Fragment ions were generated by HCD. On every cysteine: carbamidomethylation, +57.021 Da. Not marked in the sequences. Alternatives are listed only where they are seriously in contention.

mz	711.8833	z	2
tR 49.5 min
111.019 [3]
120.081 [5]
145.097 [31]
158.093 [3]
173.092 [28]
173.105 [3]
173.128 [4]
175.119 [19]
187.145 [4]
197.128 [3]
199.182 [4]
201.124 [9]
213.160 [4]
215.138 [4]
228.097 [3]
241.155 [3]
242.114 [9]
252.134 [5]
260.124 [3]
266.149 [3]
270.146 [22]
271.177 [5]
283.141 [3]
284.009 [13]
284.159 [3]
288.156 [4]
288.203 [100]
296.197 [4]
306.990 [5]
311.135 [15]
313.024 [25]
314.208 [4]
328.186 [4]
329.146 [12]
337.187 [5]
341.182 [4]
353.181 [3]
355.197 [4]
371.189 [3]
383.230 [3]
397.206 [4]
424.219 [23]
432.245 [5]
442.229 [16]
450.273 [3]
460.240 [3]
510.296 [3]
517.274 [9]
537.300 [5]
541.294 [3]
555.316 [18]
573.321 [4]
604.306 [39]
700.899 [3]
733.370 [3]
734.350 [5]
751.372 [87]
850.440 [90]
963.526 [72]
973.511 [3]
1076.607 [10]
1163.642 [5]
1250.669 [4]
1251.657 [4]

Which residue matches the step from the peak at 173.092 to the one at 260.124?
Peak-to-peak difference 87.032; matches serine (S), residue mass 87.032.

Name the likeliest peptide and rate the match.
{"TASSLLVFSNDLR": 0.99}

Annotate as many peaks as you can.
120.081 (imm F) | 145.097 (a2) | 158.093 (y1-NH3) | 173.092 (b2) | 173.128 (internal SL-CO) | 175.119 (y1) | 201.124 (internal SL) | 213.160 (internal LV) | 242.114 (b3-H2O) | 260.124 (b3) | 270.146 (internal SSL-H2O) | 271.177 (y2-NH3) | 288.156 (internal SSL) | 288.203 (y2) | 296.197 (internal SLL-H2O) | 314.208 (internal SLL) | 329.146 (b4-H2O) | 432.245 (a5) | 442.229 (b5-H2O) | 460.240 (b5) | 517.274 (y4) | 555.316 (b6-H2O) | 573.321 (b6) | 604.306 (y5) | 733.370 (y6-H2O) | 734.350 (y6-NH3) | 751.372 (y6) | 850.440 (y7) | 963.526 (y8) | 1076.607 (y9) | 1163.642 (y10) | 1250.669 (y11)

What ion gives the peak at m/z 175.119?
The ion y1 accounts for m/z 175.119: the last residue (R), charge 1+.